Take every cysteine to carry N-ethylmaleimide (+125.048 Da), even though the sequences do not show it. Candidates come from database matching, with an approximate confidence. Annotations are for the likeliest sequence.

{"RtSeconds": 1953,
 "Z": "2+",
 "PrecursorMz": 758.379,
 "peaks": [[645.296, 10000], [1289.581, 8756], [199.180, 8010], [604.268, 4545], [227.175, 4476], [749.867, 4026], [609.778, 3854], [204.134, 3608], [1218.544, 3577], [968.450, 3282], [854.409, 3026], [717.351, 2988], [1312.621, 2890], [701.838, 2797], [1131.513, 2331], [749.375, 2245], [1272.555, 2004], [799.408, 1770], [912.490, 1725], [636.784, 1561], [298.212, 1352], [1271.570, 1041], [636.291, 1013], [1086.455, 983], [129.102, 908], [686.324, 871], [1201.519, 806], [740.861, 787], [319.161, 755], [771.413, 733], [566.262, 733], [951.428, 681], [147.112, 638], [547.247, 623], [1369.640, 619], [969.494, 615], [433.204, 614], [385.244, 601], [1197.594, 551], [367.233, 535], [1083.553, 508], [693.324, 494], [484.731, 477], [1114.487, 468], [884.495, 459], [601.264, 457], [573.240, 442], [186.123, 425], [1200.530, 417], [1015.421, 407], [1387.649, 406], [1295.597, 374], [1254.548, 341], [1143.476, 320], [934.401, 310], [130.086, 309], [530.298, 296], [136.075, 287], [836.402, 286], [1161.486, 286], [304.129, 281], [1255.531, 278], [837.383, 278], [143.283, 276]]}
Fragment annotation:
y1-H2O 129.102
y1-NH3 130.086
imm(Y) 136.075
y1 147.112
y2-H2O 186.123
a2 199.180
y2 204.134
b2 227.175
b3 298.212
y3 319.161
b4-H2O 367.233
b4 385.244
y4 433.204
y9 2+ 484.731
b5-H2O 530.298
y5 547.247
y10 2+ 566.262
y11-NH3 2+ 601.264
y6 604.268
y11 2+ 609.778
y12-H2O 2+ 636.291
y12-NH3 2+ 636.784
y12 2+ 645.296
y13-NH3 2+ 693.324
y13 2+ 701.838
y7 717.351
precursor-H2O 2+ 749.375
precursor-NH3 2+ 749.867
a7 771.413
b7 799.408
y8-H2O 836.402
y8-NH3 837.383
y8 854.409
a8 884.495
b8 912.490
y9-NH3 951.428
y9 968.450
b10 1083.553
y10-NH3 1114.487
y10 1131.513
b11 1197.594
y11-H2O 1200.530
y11-NH3 1201.519
y11 1218.544
y12-H2O 1271.570
y12-NH3 1272.555
y12 1289.581
b12-NH3 1295.597
b12 1312.621
b13 1369.640
Assignment: LIASYNHLGNNDGK
Match probability: 0.99
Calculated mass: 1514.7478 Da | Intensity explained: 94% | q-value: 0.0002 | Stretches of unproven order: none

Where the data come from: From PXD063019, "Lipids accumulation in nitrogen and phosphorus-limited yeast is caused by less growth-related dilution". The study covers Yarrowia lipolytica and Rhodotorula toruloides. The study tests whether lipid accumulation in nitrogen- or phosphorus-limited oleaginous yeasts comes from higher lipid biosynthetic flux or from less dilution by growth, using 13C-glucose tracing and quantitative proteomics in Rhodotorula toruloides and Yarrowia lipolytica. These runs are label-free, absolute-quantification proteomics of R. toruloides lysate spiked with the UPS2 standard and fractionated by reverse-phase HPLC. Sample details: strain: IFO0880; material: cells; method: label-free data-dependent acquisition, Orbitrap Fusion Lumos. Cleavage enzyme: trypsin. Dissociation method: HCD.